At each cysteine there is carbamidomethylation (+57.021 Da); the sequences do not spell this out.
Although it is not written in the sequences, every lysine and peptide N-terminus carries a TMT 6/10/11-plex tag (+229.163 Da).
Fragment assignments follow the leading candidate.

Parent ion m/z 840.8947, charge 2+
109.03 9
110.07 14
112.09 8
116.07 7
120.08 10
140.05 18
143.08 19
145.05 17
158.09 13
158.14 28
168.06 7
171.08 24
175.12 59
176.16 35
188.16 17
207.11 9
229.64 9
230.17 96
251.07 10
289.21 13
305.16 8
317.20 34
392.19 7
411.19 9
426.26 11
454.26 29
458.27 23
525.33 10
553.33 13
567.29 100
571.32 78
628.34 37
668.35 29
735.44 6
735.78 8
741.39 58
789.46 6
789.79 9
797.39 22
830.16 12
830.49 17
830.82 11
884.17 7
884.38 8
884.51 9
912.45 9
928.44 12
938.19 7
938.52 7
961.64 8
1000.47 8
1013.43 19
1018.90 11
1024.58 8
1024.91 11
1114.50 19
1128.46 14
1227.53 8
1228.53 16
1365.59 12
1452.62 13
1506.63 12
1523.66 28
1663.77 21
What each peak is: immonium H = 110.07; immonium R-NH3 = 112.09; immonium F = 120.08; y1-NH3 = 158.09; y1 = 175.12; cleaved tag = 230.17; a1 = 289.21; y2-NH3 = 305.16; b1 = 317.20; y3-NH3 = 392.19; a2 = 426.26; b2 = 454.26; a3 = 525.33; b3 = 553.33; y5 = 567.29; b4 = 668.35; b5 = 797.39; y8 = 884.38; b6 = 928.44; y9 = 1013.43; b8 = 1114.50; y10 = 1128.46; y11 = 1227.53
Best hit: SHVDEMADGTSFR (0.99)
PTMs: only the fixed ones
Molecular formula: C67[13C]4H110N19[15N]O25S
Calculated monoisotopic mass: 1679.7776 Da
Precursor error: -1.7 ppm
Bonds covered: 8 of 12
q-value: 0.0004
Observed mass: 1679.775 Da

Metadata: The sample was sourced from Nematostella vectensis. Protein cleavage by trypsin. The mass spectrometer used for acquisition was Q Exactive.